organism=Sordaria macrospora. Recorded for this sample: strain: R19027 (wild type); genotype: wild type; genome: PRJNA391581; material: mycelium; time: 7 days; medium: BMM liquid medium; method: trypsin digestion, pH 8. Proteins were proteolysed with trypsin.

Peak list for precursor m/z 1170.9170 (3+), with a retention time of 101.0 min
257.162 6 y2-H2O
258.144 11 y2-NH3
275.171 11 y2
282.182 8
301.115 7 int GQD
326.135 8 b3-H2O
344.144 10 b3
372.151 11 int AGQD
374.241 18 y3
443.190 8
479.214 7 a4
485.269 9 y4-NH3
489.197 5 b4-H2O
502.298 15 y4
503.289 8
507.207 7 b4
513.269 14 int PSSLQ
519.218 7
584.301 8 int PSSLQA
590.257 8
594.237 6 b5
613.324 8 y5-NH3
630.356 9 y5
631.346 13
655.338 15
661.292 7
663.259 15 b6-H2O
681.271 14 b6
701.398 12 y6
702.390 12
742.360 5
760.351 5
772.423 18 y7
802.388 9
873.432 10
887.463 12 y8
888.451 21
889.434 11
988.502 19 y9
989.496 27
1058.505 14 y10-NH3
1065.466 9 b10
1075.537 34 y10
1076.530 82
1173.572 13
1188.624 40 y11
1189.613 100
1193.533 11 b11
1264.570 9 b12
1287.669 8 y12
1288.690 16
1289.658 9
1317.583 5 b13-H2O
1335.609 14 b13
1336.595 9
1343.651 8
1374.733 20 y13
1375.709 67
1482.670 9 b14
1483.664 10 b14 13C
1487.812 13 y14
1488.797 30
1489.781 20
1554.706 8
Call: EVDYSSPSSLQAAFAGQDAVISVISTDAAQQVQK
ID confidence: 99%
Chemical formula: C151H240N40O56
Calculated monoisotopic mass: 3509.7162 Da
Error: +3.7 ppm
Explained intensity: 46%
Taxon: Sordaria macrospora
Stretches of unproven order: E1-D3, P7-L10, A15-V20, Q33-K34